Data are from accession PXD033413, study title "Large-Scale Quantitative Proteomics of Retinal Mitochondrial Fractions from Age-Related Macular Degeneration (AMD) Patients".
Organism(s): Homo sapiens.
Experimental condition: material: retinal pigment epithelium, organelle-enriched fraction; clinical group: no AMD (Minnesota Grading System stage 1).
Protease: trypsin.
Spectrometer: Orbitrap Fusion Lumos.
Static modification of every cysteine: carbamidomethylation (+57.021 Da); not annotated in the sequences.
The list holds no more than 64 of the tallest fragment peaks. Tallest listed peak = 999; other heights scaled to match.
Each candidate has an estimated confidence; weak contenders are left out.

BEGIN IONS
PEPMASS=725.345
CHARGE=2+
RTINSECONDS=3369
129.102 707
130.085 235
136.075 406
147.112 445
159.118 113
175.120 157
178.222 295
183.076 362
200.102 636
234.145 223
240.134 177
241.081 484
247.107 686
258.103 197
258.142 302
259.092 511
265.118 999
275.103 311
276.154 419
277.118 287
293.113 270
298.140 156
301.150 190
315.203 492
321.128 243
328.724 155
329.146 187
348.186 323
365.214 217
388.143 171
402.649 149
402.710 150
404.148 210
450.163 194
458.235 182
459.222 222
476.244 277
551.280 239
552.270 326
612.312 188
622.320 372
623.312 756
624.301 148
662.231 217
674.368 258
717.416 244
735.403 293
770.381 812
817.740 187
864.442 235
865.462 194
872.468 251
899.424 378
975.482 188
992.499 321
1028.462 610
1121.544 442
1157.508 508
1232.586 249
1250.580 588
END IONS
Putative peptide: AQQ(deam)EQELAADAFK 0.99
Modified residues: deamidation on Q3; Formula: C62H96N16O24; Calculated monoisotopic mass: 1448.6783 Da; Species: Homo sapiens
Explained peaks:
y1-H2O	129.102
y1-NH3	130.085
y1	147.112
b2-NH3	183.076
b2	200.102
a3	301.150
b3	329.146
y3-NH3	348.186
y3	365.214
y5	551.280
y10-H2O++	552.270
y6	622.320
y7	735.403
y8	864.442
b8	899.424
y9-NH3	975.482
y9	992.499
y10	1121.544
y11-H2O	1232.586
y11	1250.580